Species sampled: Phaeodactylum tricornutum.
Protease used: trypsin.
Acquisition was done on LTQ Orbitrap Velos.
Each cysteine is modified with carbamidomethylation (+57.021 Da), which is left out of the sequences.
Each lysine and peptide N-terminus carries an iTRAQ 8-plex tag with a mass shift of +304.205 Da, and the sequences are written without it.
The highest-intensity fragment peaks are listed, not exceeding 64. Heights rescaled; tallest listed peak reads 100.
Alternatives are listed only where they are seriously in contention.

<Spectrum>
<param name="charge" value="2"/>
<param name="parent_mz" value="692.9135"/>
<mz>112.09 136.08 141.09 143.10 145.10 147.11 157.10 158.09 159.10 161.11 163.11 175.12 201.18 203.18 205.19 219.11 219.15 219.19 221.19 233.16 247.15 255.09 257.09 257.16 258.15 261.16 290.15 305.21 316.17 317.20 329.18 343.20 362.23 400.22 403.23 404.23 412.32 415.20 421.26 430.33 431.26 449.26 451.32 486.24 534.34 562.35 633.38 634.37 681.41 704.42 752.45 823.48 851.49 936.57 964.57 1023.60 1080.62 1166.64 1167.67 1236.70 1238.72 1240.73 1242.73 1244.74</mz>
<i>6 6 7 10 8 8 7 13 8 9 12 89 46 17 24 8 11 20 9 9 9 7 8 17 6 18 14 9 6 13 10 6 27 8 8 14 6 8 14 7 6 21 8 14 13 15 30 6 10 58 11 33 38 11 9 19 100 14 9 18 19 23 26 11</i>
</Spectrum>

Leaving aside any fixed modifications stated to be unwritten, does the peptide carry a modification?
The answer is no.

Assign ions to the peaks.
175.12	y1
704.42	b5
851.49	b6
823.48	y7
633.38	b4
362.23	b1
449.26	b2
1023.60	y9
261.16	int. FL
257.16	y2-NH3
562.35	b3
404.23	y3-NH3
290.15	int. AAF
421.26	y3
158.09	y1-NH3
534.34	y4
219.15	int. FV-CO
752.45	y6
936.57	y8
681.41	y5
964.57	b7
233.16	int. FL-CO
247.15	int. FV
403.23	int. IAAF
219.11	int. AF
431.26	b2-H2O
112.09	imm. R-NH3
343.20	int. SIAA

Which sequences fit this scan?
GSIAAFLFVR
Confidence: 99%
Competing matches: nothing close

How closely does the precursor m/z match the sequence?
The calculated value is m/z 692.9163, and the resulting error is -4.1 ppm.

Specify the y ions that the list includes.
y1, y3, y4, y5, y6, y7, y8 and y9.